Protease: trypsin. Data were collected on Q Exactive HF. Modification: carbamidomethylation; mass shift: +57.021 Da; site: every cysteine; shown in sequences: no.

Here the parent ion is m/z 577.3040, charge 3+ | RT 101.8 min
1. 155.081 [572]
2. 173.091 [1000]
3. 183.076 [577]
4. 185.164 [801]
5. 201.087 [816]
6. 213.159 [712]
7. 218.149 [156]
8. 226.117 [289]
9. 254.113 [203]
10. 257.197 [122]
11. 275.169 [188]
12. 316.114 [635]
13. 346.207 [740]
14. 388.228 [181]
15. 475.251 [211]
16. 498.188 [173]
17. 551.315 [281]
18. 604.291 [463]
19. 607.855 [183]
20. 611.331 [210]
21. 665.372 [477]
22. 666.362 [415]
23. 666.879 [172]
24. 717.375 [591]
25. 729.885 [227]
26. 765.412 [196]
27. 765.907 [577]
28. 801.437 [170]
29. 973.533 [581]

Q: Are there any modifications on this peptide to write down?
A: The answer is no.

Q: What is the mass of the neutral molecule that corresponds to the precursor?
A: The neutral mass is 1728.890 Da, from (m/z − 1.00728) × 3.

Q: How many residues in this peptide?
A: Residue count: 16.

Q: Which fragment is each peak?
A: 218.149 = y2; 275.169 = y3; 346.207 = y4; 475.251 = y5; 604.291 = y6; 717.375 = y7; 973.533 = y9; 551.315 = y10 2+; 607.855 = y11 2+; 665.372 = y12 2+; 729.885 = y13 2+; 765.412 = y14 2+; 201.087 = b2; 183.076 = b2-H2O; 254.113 = b3-H2O; 498.188 = b5-H2O; 173.091 = a2; 257.197 = int KK; 316.114 = int AED

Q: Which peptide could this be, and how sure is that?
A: EAAEDIKKQLEEAGAK
Est. probability: 0.99

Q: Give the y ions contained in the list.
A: y2, y3, y4, y5, y6, y7, y9, y10, y11, y12, y13 and y14.

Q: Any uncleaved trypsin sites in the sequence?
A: Cleavage was missed after K7 and K8, for a total of 2.

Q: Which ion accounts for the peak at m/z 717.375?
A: The peak at m/z 717.375 is assigned to y7, which represents the last 7 residues (LEEAGAK), charge 1+.

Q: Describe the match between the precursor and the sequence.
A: The calculated value is m/z 577.3037, and the resulting error is +0.4 ppm.